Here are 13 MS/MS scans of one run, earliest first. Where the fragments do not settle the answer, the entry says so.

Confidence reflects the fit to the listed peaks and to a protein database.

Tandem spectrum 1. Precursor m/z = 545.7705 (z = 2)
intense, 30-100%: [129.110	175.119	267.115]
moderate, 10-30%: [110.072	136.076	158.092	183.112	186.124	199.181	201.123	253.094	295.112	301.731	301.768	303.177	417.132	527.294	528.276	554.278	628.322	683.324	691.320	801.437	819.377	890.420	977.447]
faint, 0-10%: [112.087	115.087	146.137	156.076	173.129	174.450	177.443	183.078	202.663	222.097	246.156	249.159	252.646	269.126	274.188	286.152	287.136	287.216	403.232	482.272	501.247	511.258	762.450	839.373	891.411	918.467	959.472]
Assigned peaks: {"175.119": "y1 +R", "274.188": "y2 +V", "403.232": "y3 +E", "691.320": "y5 +C[Carbamidomethyl]Q", "819.377": "y6 +Q", "890.420": "y7 +A", "977.447": "y8 +S", "201.123": "b2 +LS", "158.092": "y1-NH3", "183.112": "b2-H2O", "173.129": "a2", "269.126": "SAQ-H2O internal", "287.136": "SAQ internal", "112.087": "Imm-R-NH3"}
Call: LSAQC[Carbamidomethyl]QEVR
Probability: 0.99

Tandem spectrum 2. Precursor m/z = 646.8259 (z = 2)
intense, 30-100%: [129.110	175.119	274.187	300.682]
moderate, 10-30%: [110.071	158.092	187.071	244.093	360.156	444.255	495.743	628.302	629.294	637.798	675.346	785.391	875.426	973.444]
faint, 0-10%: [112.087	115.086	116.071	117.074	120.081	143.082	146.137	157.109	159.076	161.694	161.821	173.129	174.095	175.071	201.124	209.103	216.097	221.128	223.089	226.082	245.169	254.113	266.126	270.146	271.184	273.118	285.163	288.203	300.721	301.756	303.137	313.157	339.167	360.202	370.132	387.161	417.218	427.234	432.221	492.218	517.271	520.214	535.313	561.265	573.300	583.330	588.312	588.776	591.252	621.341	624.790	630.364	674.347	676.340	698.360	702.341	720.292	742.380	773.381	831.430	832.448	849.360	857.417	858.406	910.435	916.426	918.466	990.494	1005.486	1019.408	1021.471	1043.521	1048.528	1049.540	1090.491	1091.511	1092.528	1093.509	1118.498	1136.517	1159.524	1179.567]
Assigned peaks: {"175.119": "y1 +R", "432.221": "y4 +GAE", "588.312": "y6 +GV", "675.346": "y7 +S", "831.430": "y9 +GV", "1005.486": "y11 +SS", "1092.528": "y12 +S", "1179.567": "y13 +S", "201.124": "b2 +IS", "918.466": "b11", "157.109": "y1-H2O", "158.092": "y1-NH3", "270.146": "b3-H2O", "173.129": "a2", "112.087": "Imm-R-NH3"}
Call: ISSSSGVSGVGAER
Probability: 0.99

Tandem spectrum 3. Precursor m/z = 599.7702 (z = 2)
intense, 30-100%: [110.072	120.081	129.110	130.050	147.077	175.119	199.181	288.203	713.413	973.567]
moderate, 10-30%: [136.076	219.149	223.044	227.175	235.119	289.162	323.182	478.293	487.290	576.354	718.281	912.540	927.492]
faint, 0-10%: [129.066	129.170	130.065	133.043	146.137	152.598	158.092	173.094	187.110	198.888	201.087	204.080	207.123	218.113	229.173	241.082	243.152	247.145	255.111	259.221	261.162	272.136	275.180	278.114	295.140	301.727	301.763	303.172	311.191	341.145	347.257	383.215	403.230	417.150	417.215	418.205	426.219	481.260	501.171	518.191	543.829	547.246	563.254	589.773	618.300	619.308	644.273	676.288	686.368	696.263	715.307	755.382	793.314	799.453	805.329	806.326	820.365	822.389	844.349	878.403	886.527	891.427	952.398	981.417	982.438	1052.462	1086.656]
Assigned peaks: {"147.077": "y1 +Q", "218.113": "y2 +A", "718.281": "y6", "952.398": "y8 +PH", "247.145": "b2 +VF", "481.260": "b4 +PH", "981.417": "b8", "1052.462": "b9 +A", "129.066": "y1-H2O", "130.050": "y1-NH3", "201.087": "y2-NH3", "219.149": "a2", "341.145": "PQD internal", "110.072": "Imm-H", "120.081": "Imm-F", "133.043": "Imm-C(cam)"}
Call: VFPHPQDC[Carbamidomethyl]AQ
Probability: 0.25

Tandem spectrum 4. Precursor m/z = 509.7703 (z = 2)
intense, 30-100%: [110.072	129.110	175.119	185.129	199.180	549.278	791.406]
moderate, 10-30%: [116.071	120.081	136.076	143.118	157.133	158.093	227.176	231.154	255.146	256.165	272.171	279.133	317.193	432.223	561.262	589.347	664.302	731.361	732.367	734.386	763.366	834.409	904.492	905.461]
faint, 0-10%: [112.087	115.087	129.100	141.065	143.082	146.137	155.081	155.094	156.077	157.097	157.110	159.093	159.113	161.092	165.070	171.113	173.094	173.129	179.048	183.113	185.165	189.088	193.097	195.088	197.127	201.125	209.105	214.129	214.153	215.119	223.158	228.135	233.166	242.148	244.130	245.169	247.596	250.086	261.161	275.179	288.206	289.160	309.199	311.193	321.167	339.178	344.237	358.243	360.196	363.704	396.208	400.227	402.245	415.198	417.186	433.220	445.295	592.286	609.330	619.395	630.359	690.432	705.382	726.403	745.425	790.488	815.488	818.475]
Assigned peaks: {"175.119": "y1 +R", "272.171": "y2 +P", "549.278": "y4 +YN", "664.302": "y5 +D", "763.366": "y6 +V", "834.409": "y7 +A", "185.129": "b2 +IA", "256.165": "b3 +A", "158.093": "y1-NH3", "255.146": "y2-NH3", "157.133": "a2", "242.148": "AAV internal", "112.087": "Imm-R-NH3", "136.076": "Imm-Y"}
Call: IAAVDYNPR
Probability: 0.99

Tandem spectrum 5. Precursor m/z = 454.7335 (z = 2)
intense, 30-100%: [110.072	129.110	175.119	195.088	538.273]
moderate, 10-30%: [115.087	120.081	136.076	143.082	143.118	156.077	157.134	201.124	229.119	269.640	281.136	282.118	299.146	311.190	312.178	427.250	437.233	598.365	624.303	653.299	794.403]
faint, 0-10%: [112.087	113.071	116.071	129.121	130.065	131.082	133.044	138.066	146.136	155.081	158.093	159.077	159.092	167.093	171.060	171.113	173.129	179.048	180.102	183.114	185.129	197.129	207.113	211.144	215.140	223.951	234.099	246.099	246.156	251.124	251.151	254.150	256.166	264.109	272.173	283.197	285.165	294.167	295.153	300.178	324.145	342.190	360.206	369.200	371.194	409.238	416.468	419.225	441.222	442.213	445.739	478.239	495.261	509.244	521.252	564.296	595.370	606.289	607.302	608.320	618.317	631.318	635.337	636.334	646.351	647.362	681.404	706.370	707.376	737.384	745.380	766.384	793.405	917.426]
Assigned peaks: {"175.119": "y1 +R", "312.178": "y2 +H", "441.222": "y3 +E", "538.273": "y4 +P", "269.640": "y4++", "653.299": "y5 +D", "766.384": "y6 +L", "143.082": "b2 +AA", "256.166": "b3 +L", "371.194": "b4 +D", "158.093": "y1-NH3", "294.167": "y2-H2O", "295.153": "y2-NH3", "521.252": "y4-NH3", "115.087": "a2", "110.072": "Imm-H", "112.087": "Imm-R-NH3"}
Call: AALDPEHR
Probability: 0.99

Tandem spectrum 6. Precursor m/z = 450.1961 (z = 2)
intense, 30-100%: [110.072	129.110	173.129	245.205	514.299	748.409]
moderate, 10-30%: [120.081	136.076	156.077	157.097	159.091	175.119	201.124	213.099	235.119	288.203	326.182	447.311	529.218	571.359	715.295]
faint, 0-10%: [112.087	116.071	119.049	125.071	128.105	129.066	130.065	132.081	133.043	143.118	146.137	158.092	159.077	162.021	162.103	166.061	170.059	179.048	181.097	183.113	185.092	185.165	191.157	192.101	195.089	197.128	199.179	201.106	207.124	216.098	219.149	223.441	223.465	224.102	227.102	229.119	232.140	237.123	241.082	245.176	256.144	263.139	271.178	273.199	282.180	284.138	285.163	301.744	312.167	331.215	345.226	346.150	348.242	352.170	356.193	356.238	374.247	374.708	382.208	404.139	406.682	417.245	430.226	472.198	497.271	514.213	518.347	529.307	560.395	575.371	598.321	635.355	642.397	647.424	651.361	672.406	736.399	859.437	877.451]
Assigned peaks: {"156.077": "y1 +H", "213.099": "y2 +G", "312.167": "y3 +V", "472.198": "y4 +C[Carbamidomethyl]", "529.218": "y5 +G", "715.295": "y6 +W", "406.682": "y7++ +P", "185.092": "b2 +SP", "195.089": "y2-H2O", "157.097": "a2", "110.072": "Imm-H", "133.043": "Imm-C(cam)", "159.091": "Imm-W"}
Call: SPWGC[Carbamidomethyl]VGH
Probability: 0.95

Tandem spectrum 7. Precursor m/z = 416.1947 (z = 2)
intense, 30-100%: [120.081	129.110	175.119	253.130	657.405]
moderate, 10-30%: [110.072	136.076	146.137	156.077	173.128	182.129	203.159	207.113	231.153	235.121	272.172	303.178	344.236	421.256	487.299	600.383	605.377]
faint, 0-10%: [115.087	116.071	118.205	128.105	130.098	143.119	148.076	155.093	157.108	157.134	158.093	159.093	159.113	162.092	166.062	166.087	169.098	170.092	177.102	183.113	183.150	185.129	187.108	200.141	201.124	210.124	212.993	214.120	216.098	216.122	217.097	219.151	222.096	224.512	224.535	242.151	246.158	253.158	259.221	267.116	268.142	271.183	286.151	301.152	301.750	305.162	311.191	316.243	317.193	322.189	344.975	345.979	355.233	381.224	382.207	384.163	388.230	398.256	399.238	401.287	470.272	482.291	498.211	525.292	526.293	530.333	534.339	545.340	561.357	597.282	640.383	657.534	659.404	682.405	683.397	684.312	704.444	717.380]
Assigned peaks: {"156.077": "y1 +H", "253.130": "y2 +P", "498.211": "y4 +NM", "597.282": "y5 +V", "684.312": "y6 +S", "235.121": "y2-H2O", "217.097": "b2-H2O", "207.113": "a2", "301.152": "SVN internal", "110.072": "Imm-H", "120.081": "Imm-F"}
Call: FSVNMPH
Probability: 0.95

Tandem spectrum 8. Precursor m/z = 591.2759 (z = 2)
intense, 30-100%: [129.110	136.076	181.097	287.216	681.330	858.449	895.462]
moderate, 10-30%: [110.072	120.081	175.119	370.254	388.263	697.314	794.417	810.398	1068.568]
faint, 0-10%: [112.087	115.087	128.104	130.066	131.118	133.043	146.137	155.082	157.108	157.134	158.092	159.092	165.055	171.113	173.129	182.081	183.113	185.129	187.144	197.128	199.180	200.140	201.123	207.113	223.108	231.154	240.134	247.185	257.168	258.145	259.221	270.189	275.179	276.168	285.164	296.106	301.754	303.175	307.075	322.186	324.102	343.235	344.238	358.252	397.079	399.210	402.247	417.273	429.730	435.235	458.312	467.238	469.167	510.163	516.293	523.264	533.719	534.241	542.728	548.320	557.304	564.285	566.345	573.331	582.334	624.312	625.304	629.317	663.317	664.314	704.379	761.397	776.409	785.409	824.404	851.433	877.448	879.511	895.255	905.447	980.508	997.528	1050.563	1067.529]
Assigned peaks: {"175.119": "y1 +R", "458.312": "y4 +VAL", "573.331": "y5 +D", "704.379": "y6 +M", "761.397": "y7 +G", "858.449": "y8 +P", "429.730": "y8++", "324.102": "b2 +YC[Carbamidomethyl]", "157.108": "y1-H2O", "158.092": "y1-NH3", "296.106": "a2", "112.087": "Imm-R-NH3", "133.043": "Imm-C(cam)", "136.076": "Imm-Y"}
Call: YC[Carbamidomethyl]PGMDVALR
Probability: 0.99

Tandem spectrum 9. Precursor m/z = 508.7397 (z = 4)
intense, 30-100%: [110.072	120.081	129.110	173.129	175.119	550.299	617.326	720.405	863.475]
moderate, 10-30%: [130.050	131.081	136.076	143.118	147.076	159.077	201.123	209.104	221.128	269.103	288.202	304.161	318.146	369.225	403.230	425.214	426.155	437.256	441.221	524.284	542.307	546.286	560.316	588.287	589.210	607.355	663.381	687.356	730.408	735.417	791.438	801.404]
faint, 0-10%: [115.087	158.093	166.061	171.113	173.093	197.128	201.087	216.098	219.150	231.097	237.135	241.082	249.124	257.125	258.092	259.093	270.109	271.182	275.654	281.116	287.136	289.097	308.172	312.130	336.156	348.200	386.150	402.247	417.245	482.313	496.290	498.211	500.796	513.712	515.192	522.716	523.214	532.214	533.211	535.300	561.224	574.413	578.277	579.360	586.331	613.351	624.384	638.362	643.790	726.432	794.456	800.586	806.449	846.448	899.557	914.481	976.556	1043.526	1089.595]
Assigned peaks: {"175.119": "y1 +R", "304.161": "y2 +E", "441.221": "y3 +H", "588.287": "y4 +F", "687.356": "y5 +V", "801.404": "y6 +N", "914.481": "y7 +L", "1043.526": "y8 +E", "209.104": "b2 +AH", "426.155": "b4 +GC[Carbamidomethyl]", "589.210": "b5 +Y", "158.093": "y1-NH3", "287.136": "y2-NH3", "578.277": "y9-NH3++", "561.224": "a5", "110.072": "Imm-H", "120.081": "Imm-F", "136.076": "Imm-Y"}
Call: AHGC[Carbamidomethyl]YLSAEELNVFHER
Probability: 0.99

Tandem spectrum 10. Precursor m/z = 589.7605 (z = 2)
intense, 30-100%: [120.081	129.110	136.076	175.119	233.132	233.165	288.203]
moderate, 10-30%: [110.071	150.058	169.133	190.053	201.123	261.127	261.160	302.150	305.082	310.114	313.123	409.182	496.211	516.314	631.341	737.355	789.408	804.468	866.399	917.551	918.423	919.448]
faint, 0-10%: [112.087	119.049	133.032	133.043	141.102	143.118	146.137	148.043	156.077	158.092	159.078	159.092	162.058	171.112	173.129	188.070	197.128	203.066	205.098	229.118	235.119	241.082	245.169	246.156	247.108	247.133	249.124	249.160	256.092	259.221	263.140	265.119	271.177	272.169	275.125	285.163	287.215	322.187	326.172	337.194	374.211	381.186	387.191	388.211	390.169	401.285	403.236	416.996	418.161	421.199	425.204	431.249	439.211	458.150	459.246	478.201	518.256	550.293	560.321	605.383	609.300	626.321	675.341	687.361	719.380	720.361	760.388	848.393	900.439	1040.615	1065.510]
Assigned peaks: {"150.058": "y1 +M", "313.123": "y2 +Y", "310.114": "b3 +DGH", "409.182": "b4 +V", "496.211": "b5 +S", "609.300": "b6 +L", "737.355": "b7 +Q", "866.399": "b8 +E", "478.201": "b5-H2O", "848.393": "b8-H2O", "381.186": "a4", "110.071": "Imm-H", "136.076": "Imm-Y"}
Call: DGHVSLQEYM
Probability: 0.90

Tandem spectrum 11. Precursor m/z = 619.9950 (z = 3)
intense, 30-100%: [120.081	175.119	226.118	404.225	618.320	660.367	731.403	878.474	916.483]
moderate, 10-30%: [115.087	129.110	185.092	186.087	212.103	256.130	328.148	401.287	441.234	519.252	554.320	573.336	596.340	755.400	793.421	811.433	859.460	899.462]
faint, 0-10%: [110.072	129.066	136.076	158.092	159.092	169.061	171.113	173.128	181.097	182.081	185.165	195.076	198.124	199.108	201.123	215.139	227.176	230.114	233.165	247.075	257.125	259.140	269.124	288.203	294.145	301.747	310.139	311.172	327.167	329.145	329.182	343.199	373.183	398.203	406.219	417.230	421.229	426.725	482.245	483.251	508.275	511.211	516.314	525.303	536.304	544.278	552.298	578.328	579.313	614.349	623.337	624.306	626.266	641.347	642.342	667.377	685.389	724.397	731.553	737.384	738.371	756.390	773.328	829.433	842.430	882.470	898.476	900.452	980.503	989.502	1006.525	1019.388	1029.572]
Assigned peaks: {"175.119": "y1 +R", "404.225": "y4 +GAT", "519.252": "y5 +D", "618.320": "y6 +V", "731.403": "y7 +I", "878.474": "y8 +F", "1006.525": "y9 +Q", "552.298": "y10++ +P", "199.108": "b2 +PT", "328.148": "b3 +E", "441.234": "b4 +L", "554.320": "b5 +L", "641.347": "b6 +S", "755.400": "b7 +N", "980.503": "b9 +PQ", "158.092": "y1-NH3", "259.140": "y2-NH3", "989.502": "y9-NH3", "181.097": "b2-H2O", "310.139": "b3-H2O", "536.304": "b5-H2O", "623.337": "b6-H2O", "737.384": "b7-H2O", "738.371": "b7-NH3", "171.113": "a2", "129.066": "GA internal", "173.128": "LS-CO internal", "198.124": "PQ-CO internal", "201.123": "LS internal", "212.103": "NP internal", "226.118": "PQ internal", "227.176": "LL internal", "230.114": "GAT internal", "120.081": "Imm-F"}
Call: PTELLSNPQFIVDGATR
Probability: 0.99

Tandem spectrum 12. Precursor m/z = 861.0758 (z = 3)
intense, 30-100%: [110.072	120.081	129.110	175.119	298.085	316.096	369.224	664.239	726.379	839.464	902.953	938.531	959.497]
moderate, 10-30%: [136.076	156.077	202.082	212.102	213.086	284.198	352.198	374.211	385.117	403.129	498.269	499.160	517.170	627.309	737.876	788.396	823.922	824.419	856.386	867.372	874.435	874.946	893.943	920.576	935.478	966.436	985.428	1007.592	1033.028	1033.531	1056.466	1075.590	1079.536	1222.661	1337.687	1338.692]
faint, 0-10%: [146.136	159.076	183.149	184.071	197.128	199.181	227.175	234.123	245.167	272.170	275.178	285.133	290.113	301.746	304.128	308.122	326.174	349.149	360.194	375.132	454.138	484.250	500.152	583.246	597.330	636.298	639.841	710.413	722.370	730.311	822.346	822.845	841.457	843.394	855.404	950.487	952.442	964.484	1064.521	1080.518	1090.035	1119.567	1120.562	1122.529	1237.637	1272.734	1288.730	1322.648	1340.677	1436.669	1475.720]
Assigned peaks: {"175.119": "y1 +R", "272.170": "y2 +P", "369.224": "y3 +P", "498.269": "y4 +E", "627.309": "y5 +E", "726.379": "y6 +V", "839.464": "y7 +I", "938.531": "y8 +V", "1075.590": "y9 +H", "1222.661": "y10 +F", "1337.687": "y11 +D", "737.876": "y12++ +H", "788.396": "y13++ +T", "823.922": "y14++ +A", "874.435": "y15++ +T", "902.953": "y16++ +G", "959.497": "y17++ +L", "1033.028": "y18++ +F", "316.096": "b3 +C[Pyro-carbamidomethyl]TA", "403.129": "b4 +S", "517.170": "b5 +N", "664.239": "b6 +F", "822.346": "b15++", "352.198": "y3-NH3", "893.943": "y16-H2O++", "950.487": "y17-H2O++", "298.085": "b3-H2O", "385.117": "b4-H2O", "499.160": "b5-H2O", "375.132": "a4", "855.404": "precursor-NH3+++", "159.076": "AS internal", "184.071": "SN-H2O internal", "202.082": "SN internal", "285.133": "FH internal", "349.149": "SNF internal", "110.072": "Imm-H", "120.081": "Imm-F", "822.845": "b15++ 13C", "824.419": "y14++ 13C", "1033.531": "y18++ 13C", "1338.692": "y11 13C"}
Call: C[Pyro-carbamidomethyl]TASNFLGTATHDFHVIVEEPPR
Probability: 0.70

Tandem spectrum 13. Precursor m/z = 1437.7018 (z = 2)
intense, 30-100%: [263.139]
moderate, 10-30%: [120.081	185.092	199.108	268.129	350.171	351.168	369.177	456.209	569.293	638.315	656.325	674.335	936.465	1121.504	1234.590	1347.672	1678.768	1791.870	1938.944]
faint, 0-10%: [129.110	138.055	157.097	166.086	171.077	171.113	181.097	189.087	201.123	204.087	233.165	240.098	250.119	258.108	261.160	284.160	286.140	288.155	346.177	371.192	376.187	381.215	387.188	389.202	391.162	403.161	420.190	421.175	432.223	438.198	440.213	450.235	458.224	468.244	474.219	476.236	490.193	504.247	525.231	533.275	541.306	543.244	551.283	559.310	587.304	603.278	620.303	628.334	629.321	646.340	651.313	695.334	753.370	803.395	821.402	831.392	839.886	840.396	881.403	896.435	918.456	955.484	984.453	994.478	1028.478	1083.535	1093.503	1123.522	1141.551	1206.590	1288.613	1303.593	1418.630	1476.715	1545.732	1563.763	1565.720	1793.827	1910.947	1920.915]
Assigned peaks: {"166.086": "y1 +F", "263.139": "y2 +P", "350.171": "y3 +S", "936.465": "y9", "1083.535": "y10 +F", "261.160": "b2 +LF", "376.187": "b3 +D", "504.247": "b4 +Q", "651.313": "b5 +F", "984.453": "b8 +FGE", "1121.504": "b9 +H", "1234.590": "b10 +L", "1347.672": "b11 +L", "1476.715": "b12 +E", "1563.763": "b13 +S", "1678.768": "b14 +D", "839.886": "b14++", "1791.870": "b15 +L", "896.435": "b15++", "1938.944": "b16 +F", "821.402": "y8-H2O", "918.456": "y9-H2O", "1545.732": "b13-H2O", "1920.915": "b16-H2O", "233.165": "a2", "1093.503": "a9", "1206.590": "a10", "157.097": "SP-CO internal", "171.077": "TS-H2O internal", "171.113": "PT-CO internal", "181.097": "PT-H2O internal", "185.092": "SP internal", "189.087": "TS internal", "199.108": "PT internal", "201.123": "SL internal", "268.129": "PTS-H2O internal", "286.140": "PTS internal", "288.155": "SLS internal", "346.177": "FPT internal", "387.188": "PTST internal", "389.202": "STSL internal", "391.162": "FDQ internal", "474.219": "PTSTS internal", "587.304": "PTSTSL internal", "120.081": "Imm-F"}
Call: LFDQFFGEHLLESDLFPTSTSLSPF
Probability: 0.99

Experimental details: Species sampled: Homo sapiens. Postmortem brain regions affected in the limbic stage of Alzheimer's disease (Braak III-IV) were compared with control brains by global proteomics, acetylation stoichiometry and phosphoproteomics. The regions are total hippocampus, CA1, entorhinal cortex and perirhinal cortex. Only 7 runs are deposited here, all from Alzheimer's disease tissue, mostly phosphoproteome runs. Experimental condition: material: brain tissue, entorhinal cortex; clinical group: Alzheimer's disease (Braak stage III-IV); extract: NAS-d3 chemical acetylation, unenriched peptides (global proteome and acetylome). Protease: trypsin. The measurements used Q Exactive HF as the mass spectrometer and HCD for fragmentation.